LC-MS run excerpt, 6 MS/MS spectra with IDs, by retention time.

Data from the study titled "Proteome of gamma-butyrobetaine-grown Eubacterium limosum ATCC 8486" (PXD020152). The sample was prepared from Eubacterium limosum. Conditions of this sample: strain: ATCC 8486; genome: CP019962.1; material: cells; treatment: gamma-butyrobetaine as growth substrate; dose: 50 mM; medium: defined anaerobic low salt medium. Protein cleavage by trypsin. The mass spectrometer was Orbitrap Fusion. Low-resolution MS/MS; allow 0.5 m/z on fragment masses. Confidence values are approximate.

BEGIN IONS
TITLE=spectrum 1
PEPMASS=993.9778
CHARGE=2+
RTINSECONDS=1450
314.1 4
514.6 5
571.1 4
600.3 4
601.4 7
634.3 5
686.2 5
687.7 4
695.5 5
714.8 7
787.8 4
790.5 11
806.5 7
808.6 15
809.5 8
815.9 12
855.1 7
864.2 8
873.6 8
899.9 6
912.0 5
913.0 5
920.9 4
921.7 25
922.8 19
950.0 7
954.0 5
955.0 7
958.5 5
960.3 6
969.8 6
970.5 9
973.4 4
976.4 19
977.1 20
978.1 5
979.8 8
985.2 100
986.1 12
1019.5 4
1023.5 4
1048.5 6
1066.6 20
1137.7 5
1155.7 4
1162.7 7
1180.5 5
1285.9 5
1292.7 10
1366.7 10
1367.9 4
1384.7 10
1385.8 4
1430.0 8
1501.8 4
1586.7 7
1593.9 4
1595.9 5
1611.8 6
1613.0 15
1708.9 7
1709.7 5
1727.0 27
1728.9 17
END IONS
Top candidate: ELDEAHILPHGGDQVN[+0.9840]NK (0.85); or ELDEAHILPHGGDQVNN[+0.9840]K (0.10)
Formula: C84H131N25O31 | Mass error: -1.6 ppm | Measured neutral mass: 1985.941 Da
Ion assignments under the best match:
| m/z | ion |
|---|---|
| 1066.6 | y10 |
| 1292.7 | y12 |
| 1430.0 | y13 |
| 815.9 | y15 2+ |
| 695.5 | b6 |
| 808.6 | b7 |
| 921.7 | b8 |
| 1155.7 | b10 |
| 1384.7 | b13 |
| 1727.0 | b16 |
| 1048.5 | y10-H2O |
| 1162.7 | y11-NH3 |
| 1613.0 | y15-NH3 |
| 790.5 | b7-H2O |
| 1137.7 | b10-H2O |
| 1366.7 | b13-H2O |
| 1593.9 | b15-H2O |
| 1708.9 | b16-H2O |
| 864.2 | b16 2+ or y16-H2O 2+ |
| 985.2 | precursor-H2O 2+ |
| 809.5 | b7 isotope |
| 922.8 | b8 isotope |
| 1385.8 | b13 isotope |

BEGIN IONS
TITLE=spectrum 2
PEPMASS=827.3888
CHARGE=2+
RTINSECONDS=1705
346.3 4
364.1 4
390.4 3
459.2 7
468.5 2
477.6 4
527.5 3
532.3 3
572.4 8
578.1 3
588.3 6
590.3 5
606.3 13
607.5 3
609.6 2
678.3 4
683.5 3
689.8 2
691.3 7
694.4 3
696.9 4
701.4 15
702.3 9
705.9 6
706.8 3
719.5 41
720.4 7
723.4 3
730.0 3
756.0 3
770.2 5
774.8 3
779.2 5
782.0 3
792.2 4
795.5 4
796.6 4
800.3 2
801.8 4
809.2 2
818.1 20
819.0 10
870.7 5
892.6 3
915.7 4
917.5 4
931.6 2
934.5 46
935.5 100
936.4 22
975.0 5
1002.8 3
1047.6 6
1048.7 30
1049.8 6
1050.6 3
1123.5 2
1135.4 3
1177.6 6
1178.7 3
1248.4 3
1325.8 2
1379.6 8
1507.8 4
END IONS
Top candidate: IESFELPDM[+15.9949]TQ[+0.9840]AQK (0.90); or IESFELPDM[+15.9949]TQAQ[+0.9840]K (0.10)
Formula: C71H112N16O27S | Mass error: +1.6 ppm | Taxon: Eubacterium limosum | Measured neutral mass: 1652.763 Da
Ion assignments under the best match:
| m/z | ion |
|---|---|
| 346.3 | y3 |
| 723.4 | y6 |
| 935.5 | y8 |
| 1048.7 | y9 |
| 1177.6 | y10 |
| 606.3 | b5 |
| 719.5 | b6 |
| 931.6 | b8 |
| 1379.6 | b12 |
| 1507.8 | b13 |
| 917.5 | y8-H2O |
| 588.3 | b5-H2O |
| 701.4 | b6-H2O |
| 818.1 | precursor-H2O 2+ |
| 607.5 | b5 isotope |
| 702.3 | b6-H2O isotope |
| 720.4 | b6 isotope |
| 936.4 | y8 isotope |
| 1049.8 | y9 isotope |
| 1178.7 | y10 isotope |

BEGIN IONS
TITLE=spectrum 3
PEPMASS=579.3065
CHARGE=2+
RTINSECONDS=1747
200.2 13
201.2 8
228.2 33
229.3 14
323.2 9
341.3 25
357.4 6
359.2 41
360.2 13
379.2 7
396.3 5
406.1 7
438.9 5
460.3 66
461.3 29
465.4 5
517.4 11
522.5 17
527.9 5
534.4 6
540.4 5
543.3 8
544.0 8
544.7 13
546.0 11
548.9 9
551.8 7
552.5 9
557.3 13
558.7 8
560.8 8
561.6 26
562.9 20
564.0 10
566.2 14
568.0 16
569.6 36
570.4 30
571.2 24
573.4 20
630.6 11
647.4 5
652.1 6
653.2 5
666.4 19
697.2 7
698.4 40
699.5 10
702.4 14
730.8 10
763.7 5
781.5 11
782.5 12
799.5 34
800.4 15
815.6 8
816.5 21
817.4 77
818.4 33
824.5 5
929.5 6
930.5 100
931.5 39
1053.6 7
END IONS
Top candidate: NLIN[+0.9840]EITPDK (0.99)
Formula: C50H84N12O19 | Mass error: +0.8 ppm | Measured neutral mass: 1156.598 Da
Ion assignments:
| m/z | ion |
|---|---|
| 359.2 | y3 |
| 460.3 | y4 |
| 573.4 | y5 |
| 702.4 | y6 |
| 817.4 | y7 |
| 930.5 | y8 |
| 522.5 | y9 2+ |
| 228.2 | b2 |
| 341.3 | b3 |
| 698.4 | b6 |
| 799.5 | b7 |
| 323.2 | b3-H2O |
| 781.5 | b7-H2O |
| 782.5 | b7-NH3 |
| 200.2 | a2 |
| 360.2 | y3 isotope |
| 699.5 | b6 isotope |
| 818.4 | y7 isotope |
| 931.5 | y8 isotope |

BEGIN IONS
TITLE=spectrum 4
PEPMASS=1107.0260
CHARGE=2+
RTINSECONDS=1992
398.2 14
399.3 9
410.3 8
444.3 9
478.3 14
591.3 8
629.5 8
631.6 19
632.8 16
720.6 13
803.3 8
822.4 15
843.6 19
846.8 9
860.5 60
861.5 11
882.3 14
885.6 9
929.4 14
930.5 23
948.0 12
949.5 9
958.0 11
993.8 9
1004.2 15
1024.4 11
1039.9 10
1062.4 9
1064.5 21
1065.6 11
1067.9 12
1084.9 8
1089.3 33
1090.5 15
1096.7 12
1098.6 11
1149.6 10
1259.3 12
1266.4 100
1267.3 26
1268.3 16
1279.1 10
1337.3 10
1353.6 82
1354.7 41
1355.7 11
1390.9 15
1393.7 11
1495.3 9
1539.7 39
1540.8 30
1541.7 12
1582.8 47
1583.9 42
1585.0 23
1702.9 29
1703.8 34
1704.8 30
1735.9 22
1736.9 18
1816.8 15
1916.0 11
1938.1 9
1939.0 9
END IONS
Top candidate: NIAVIYWSN[+0.9840]SENTEIMAEK (0.98)
Formula: C97H149N23O34S | Mass error: +0.7 ppm | Measured neutral mass: 2212.037 Da
Ion assignments:
| m/z | ion |
|---|---|
| 478.3 | y4 |
| 591.3 | y5 |
| 1064.5 | y9 |
| 1353.6 | y12 |
| 1539.7 | y13 |
| 958.0 | y16 2+ |
| 993.8 | y17 2+ |
| 398.2 | b4 |
| 860.5 | b7 |
| 1149.6 | b10 |
| 1735.9 | b15 |
| 930.5 | b8-NH3 |
| 861.5 | b7 isotope |
| 1065.6 | y9 isotope |
| 1354.7 | y12 isotope |
| 1540.8 | y13 isotope |
| 1736.9 | b15 isotope |

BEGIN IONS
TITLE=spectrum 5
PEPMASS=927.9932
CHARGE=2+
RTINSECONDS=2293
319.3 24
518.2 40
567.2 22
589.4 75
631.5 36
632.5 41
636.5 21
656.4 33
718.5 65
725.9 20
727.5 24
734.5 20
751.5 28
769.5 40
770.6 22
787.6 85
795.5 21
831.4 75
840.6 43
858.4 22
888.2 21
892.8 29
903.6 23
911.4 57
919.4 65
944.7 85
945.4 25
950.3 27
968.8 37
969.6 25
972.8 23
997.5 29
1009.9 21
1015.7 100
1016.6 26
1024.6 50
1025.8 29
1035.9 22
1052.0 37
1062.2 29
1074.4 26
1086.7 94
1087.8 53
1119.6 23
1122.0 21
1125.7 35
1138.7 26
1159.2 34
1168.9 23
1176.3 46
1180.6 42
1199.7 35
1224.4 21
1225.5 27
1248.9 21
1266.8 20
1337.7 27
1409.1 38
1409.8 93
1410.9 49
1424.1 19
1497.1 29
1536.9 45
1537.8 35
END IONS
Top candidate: VSGDSPIIAALIEAAQN[+0.9840]GK (0.85); or VSGDSPIIAALIEAAQ[+0.9840]NGK (0.05)
Formula: C80H135N21O29 | Mass error: -0.9 ppm | Taxon: Eubacterium limosum | Measured neutral mass: 1853.972 Da
Ion assignments under the best match:
| m/z | ion |
|---|---|
| 319.3 | y3 |
| 518.2 | y5 |
| 589.4 | y6 |
| 718.5 | y7 |
| 831.4 | y8 |
| 944.7 | y9 |
| 1015.7 | y10 |
| 1086.7 | y11 |
| 1199.7 | y12 |
| 1409.8 | y14 |
| 1497.1 | y15 |
| 656.4 | b7 |
| 769.5 | b8 |
| 840.6 | b9 |
| 911.4 | b10 |
| 1024.6 | b11 |
| 1266.8 | b13 |
| 1337.7 | b14 |
| 1536.9 | b16 |
| 751.5 | b8-H2O |
| 1119.6 | b12-H2O |
| 1248.9 | b13-H2O |
| 919.4 | precursor-H2O 2+ |
| 770.6 | b8 isotope |
| 1016.6 | y10 isotope |
| 1025.8 | b11 isotope |
| 1087.8 | y11 isotope |
| 1410.9 | y14 isotope |
| 1537.8 | b16 isotope |

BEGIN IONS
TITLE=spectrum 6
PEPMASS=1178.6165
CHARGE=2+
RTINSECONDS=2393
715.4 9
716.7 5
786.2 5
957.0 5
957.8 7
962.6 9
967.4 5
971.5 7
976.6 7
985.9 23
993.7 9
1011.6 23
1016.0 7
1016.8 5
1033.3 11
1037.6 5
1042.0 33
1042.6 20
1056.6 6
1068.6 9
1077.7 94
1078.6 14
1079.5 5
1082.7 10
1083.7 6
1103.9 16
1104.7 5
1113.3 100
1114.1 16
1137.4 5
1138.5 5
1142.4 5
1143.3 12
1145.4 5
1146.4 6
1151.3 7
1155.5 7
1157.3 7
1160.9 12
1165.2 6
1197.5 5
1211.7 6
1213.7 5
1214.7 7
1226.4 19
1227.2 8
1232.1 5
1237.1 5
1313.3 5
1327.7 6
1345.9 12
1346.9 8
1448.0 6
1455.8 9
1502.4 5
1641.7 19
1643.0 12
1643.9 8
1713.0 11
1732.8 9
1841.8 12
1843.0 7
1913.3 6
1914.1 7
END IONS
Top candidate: IIGAIGVSGGSVAEDESVAQ[+0.9840]AGLAAL (0.90)
Formula: C101H170N26O38 | Mass error: +0.6 ppm | Taxon: Eubacterium limosum | Measured neutral mass: 2355.218 Da
Ion assignments:
| m/z | ion |
|---|---|
| 715.4 | y8 |
| 1145.4 | y12 |
| 1345.9 | y14 |
| 1732.8 | y19 |
| 1011.6 | b12 |
| 1082.7 | b13 |
| 1211.7 | b14 |
| 1455.8 | b16 |
| 1641.7 | b18 |
| 1713.0 | b19 |
| 1841.8 | b20 |
| 1327.7 | y14-H2O |
| 993.7 | b12-H2O |
| 1083.7 | b13 isotope |
| 1346.9 | y14 isotope |
| 1843.0 | b20 isotope |